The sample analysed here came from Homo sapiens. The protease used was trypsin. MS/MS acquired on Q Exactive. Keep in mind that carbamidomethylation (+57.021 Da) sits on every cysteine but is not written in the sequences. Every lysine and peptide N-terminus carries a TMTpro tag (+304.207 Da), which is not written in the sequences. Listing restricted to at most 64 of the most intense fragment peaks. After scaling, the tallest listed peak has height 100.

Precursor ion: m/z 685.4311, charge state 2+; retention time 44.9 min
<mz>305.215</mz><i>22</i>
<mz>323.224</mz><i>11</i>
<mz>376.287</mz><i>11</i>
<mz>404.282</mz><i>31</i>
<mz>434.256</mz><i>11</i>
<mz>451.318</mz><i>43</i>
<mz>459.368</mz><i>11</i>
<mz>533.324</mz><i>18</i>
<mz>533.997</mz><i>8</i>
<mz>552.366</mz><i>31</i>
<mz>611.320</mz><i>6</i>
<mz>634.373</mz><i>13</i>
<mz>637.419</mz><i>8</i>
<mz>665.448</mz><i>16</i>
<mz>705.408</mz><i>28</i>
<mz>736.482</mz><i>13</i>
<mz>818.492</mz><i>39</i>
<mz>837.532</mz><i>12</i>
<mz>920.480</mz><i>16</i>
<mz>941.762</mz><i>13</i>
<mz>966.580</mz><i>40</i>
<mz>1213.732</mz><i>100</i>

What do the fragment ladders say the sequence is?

At charge 2+, a precursor m/z of 685.4311 gives a neutral mass of 1368.848 Da.

y series | from C-terminus | start H2O + H+ (19.018):
y1 451.318: +432.300 = K(+304.21)
y2 552.366: +101.048 = T
y3 665.448: +113.082 = L/I
y4 736.482: +71.034 = A
y5 837.532: +101.050 = T
y6 966.580: +129.048 = E
Whole peptide (MH+) minus the last y ion: 403.27 = V with the terminal +304.21

b series, read from the N-terminus, beginning at a proton (1.007):
b1 404.282: +403.275 = V with the terminal +304.21
b2 533.324: +129.042 = E
b3 634.373: +101.049 = T
b4 705.408: +71.035 = A
b5 818.492: +113.084 = L/I
Last b ion to MH+ minus water: 533.35 = possibly K(+304.21) + T

The matched peptide is VETAITK, calculated mass 1368.847 Da. The steps do not tell L from I, so the letters chosen there are not shown by the ladders.

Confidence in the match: 99%
Fragment assignments: [(451.32, "y1 +K"), (552.37, "y2 +T"), (665.45, "y3 +I"), (736.48, "y4 +A"), (837.53, "y5 +T"), (966.58, "y6 +E"), (404.28, "b1 +V"), (533.32, "b2 +E"), (634.37, "b3 +T"), (705.41, "b4 +A"), (818.49, "b5 +I"), (376.29, "a1"), (305.22, "whole tag")]